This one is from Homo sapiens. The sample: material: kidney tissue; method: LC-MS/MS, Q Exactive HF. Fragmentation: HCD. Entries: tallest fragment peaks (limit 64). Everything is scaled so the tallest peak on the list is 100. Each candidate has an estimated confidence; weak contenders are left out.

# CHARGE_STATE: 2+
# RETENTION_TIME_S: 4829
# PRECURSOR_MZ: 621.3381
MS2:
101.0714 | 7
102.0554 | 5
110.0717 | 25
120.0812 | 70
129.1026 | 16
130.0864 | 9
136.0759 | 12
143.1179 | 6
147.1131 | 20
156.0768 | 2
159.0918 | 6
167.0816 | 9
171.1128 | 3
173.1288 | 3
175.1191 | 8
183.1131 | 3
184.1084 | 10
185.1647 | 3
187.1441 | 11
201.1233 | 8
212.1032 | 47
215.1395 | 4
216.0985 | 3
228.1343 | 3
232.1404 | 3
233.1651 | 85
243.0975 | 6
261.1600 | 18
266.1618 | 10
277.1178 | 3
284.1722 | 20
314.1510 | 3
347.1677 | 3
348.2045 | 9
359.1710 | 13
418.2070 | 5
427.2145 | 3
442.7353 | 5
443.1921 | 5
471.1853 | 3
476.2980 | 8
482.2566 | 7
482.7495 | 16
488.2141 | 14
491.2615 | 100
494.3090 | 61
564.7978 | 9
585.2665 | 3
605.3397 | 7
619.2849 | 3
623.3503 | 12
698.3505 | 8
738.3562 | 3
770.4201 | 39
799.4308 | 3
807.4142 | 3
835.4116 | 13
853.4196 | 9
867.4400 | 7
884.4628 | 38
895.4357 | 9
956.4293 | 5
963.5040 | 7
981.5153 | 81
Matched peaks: 102.0554 [imm(E)], 110.0717 [imm(H)], 120.0812 [imm(F)], 129.1026 [y1-H2O], 130.0864 [y1-NH3], 147.1131 [y1], 184.1084 [internal PN-CO], 212.1032 [internal PN], 233.1651 [a2], 261.1600 [b2], 266.1618 [y2-H2O], 277.1178 [internal FE], 284.1722 [y2], 348.2045 [internal PLH], 359.1710 [internal FPN], 442.7353 [y7++], 476.2980 [y4-H2O], 482.2566 [y8-H2O++], 482.7495 [y8-NH3++], 488.2141 [internal PNFE], 491.2615 [y8++], 494.3090 [y4], 564.7978 [y9++], 585.2665 [internal PNFEP], 605.3397 [y5-H2O], 623.3503 [y5], 698.3505 [internal PNFEPL], 770.4201 [y6], 867.4400 [y7-NH3], 884.4628 [y7], 963.5040 [y8-H2O], 981.5153 [y8]
Possible identities:
1. IFPNFEPLHK | 99%
Modified residues: none | Explained intensity: 82% | Protein: FERM, ARHGEF and pleckstrin domain-containing protein 1 (FARP1, Q9Y4F1) | Position in protein: 584-593 | Neutral mass: 1240.662 Da | Residues the ladder does not order: P7-L8